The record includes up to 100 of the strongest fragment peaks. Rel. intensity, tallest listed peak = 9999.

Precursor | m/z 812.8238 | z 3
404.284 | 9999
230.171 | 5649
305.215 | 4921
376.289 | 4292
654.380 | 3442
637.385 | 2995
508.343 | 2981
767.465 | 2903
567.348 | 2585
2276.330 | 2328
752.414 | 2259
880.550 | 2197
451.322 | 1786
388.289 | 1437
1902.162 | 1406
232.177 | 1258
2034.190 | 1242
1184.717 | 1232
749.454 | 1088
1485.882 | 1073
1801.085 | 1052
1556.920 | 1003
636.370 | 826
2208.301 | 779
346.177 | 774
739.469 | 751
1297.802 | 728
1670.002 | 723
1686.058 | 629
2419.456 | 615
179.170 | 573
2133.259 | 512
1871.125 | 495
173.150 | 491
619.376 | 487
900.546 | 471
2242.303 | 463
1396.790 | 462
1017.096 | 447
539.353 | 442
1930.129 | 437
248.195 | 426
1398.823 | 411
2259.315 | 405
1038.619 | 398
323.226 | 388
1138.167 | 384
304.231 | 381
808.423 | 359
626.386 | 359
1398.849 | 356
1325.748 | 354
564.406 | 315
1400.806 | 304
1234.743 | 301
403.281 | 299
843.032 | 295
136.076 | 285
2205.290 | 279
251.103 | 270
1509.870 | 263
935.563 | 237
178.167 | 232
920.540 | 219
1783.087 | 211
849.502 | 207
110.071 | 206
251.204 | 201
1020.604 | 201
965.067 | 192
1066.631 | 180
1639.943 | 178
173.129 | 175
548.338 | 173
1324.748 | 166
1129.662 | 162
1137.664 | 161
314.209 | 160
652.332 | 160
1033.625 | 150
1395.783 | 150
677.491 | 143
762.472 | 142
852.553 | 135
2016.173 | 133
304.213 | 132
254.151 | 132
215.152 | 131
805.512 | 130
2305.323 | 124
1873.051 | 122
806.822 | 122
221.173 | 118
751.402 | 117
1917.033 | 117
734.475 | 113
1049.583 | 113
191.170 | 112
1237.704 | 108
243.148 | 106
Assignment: (+304.21)-VYSILASTLK(+304.21)DEGK(+304.21) - almost certain, 99%
Modified residues: a TMTpro tag on the N-terminus, a TMTpro tag on K10 and a TMTpro tag on K14; Elemental formula: C92[13C]21H189N19[15N]6O32; Calculated monoisotopic mass: 2435.4457 Da; Matched intensity: 65%; Cleavages seen: 13 of 13; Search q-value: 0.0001; Protein match: WD repeat-containing protein 1 (Wdr1, O88342); Species: Mus musculus
Annotated peaks: 404.284 (b1), 305.215 (intact tag), 376.289 (a1), 654.380 (b3), 637.385 (y3), 508.343 (y2), 767.465 (b4), 567.348 (b2), 752.414 (y4), 880.550 (b5), 451.322 (y1), 1184.717 (y5), 749.454 (b4-H2O), 1485.882 (y8), 1556.920 (y9), 636.370 (b3-H2O), 739.469 (a4), 1297.802 (y6), 1670.002 (y10), 619.376 (y3-H2O), 900.546 (b11^2), 1017.096 (y13^2), 539.353 (a2), 1038.619 (b7), 626.386 (a3), 1398.849 (y7), 1234.743 (b9-H2O), 843.032 (b10^2), 136.076 (imm. Y), 251.103 (internal YS), 935.563 (y12^2), 1783.087 (y11), 1020.604 (b7-H2O), 965.067 (b12^2), 548.338 (internal K(+304.21)D), 314.209 (internal SIL), 762.472 (internal TLK(+304.21)D), 852.553 (a5), 2016.173 (y13-NH3), 806.822 (precursor-H2O^3), 734.475 (internal STLK(+304.21))

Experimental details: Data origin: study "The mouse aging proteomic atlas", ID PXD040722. The sample originates from Mus musculus. Conditions of this sample: strain: C57BL/6J; genotype: wild type; mixed in run: ages 6, 15, 24 and 30 months. The protein sample was treated with trypsin for digestion. Acquired on Orbitrap Fusion Lumos.